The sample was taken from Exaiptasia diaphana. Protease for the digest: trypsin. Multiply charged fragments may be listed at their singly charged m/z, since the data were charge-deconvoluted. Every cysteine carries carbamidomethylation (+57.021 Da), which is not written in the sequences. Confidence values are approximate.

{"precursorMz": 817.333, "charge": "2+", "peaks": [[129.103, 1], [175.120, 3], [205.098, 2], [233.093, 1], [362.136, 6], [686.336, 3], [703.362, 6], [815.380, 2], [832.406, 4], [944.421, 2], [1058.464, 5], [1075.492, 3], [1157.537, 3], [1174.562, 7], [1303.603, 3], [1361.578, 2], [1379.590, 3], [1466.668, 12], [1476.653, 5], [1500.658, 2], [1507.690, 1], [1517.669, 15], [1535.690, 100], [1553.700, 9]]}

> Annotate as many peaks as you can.
m/z 175.120: y1 +R
m/z 703.362: y7
m/z 832.406: y8 +E
m/z 1075.492: y10 +NE
m/z 1174.562: y11 +V
m/z 1303.603: y12 +E
m/z 1466.668: y13 +Y
m/z 686.336: y7-NH3
m/z 815.380: y8-NH3
m/z 944.421: y9-NH3
m/z 1058.464: y10-NH3
m/z 1157.537: y11-NH3
m/z 233.093: b2-H3PO4
m/z 362.136: b3-H3PO4
m/z 1361.578: b13-H3PO4

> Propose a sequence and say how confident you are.
  S[+79.9663]YEVNEEGSGGNRR - firm, 99%